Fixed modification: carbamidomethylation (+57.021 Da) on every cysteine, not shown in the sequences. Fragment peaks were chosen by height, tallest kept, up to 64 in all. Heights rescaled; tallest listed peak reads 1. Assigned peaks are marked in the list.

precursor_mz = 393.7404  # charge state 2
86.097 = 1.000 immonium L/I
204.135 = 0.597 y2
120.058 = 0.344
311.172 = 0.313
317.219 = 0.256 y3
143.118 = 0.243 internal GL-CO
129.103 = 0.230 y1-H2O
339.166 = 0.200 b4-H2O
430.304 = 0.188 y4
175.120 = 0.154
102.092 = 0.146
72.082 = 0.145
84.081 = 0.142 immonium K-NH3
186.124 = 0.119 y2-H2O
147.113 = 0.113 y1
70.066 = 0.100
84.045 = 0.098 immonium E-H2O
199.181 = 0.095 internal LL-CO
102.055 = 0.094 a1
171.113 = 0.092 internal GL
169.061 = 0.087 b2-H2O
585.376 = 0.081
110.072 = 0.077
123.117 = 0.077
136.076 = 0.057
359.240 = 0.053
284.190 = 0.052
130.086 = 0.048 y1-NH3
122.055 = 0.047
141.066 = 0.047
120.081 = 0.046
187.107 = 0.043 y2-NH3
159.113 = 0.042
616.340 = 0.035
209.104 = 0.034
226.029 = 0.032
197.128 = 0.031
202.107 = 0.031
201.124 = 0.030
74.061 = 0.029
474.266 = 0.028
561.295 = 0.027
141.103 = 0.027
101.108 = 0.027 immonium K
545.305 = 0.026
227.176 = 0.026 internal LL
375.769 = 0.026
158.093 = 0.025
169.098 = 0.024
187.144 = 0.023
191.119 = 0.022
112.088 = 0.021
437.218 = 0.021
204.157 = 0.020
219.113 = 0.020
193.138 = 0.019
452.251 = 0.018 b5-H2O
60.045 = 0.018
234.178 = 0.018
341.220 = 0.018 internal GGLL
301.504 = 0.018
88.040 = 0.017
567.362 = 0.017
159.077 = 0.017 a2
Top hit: EGGLLIGK, probability 99%
Modifications: none
Formula: C35H63N9O11
Theoretical neutral mass: 785.4647 Da
Explained intensity: 61%
Cleavages seen: 4 of 7
From protein: alanine--glyoxylate transaminase (OGH68_30780, A0ABY6IHV4)
Organism: Streptomyces peucetius
Observed mass: 785.466 Da
Residues the ladder does not order: E1-L4

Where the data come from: Origin (species): Streptomyces peucetius subsp. caesius. Proteins were proteolysed with trypsin. Recorded with HCD fragmentation (instrument: Q Exactive HF).